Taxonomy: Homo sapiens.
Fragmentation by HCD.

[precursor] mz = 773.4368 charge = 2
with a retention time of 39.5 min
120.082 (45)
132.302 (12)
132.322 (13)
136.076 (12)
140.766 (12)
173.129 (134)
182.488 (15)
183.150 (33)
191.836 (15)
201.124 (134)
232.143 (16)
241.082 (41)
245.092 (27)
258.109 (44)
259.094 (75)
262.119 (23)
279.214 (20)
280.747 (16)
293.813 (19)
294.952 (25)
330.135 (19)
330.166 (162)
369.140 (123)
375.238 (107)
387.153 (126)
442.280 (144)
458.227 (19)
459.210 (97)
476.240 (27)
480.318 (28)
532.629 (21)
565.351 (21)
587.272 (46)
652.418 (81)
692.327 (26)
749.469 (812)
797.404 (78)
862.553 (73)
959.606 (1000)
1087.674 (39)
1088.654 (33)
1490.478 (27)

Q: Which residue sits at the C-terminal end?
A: Arginine, R.

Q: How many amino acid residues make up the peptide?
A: 14 amino acid residues.

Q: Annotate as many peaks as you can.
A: [(232.143, "y2 +GR"), (442.280, "y4 +PL"), (652.418, "y6 +PL"), (749.469, "y7 +P"), (375.238, "y7^2"), (862.553, "y8 +L"), (959.606, "y9 +P"), (1087.674, "y10 +Q"), (201.124, "b2 +SL"), (330.166, "b3 +E"), (459.210, "b4 +E"), (587.272, "b5 +Q"), (797.404, "b7 +PL"), (173.129, "a2"), (241.082, "internal-EE-H2O"), (258.109, "internal-EQ"), (259.094, "internal-EE"), (369.140, "internal-EEQ-H2O"), (387.153, "internal-EEQ")]

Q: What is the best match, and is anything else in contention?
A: SLEEQPLPPLPLGR
Posterior probability: 99%

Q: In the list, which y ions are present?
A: y2, y4, y6, y7, y8, y9 and y10.

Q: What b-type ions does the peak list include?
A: b2, b3, b4, b5 and b7.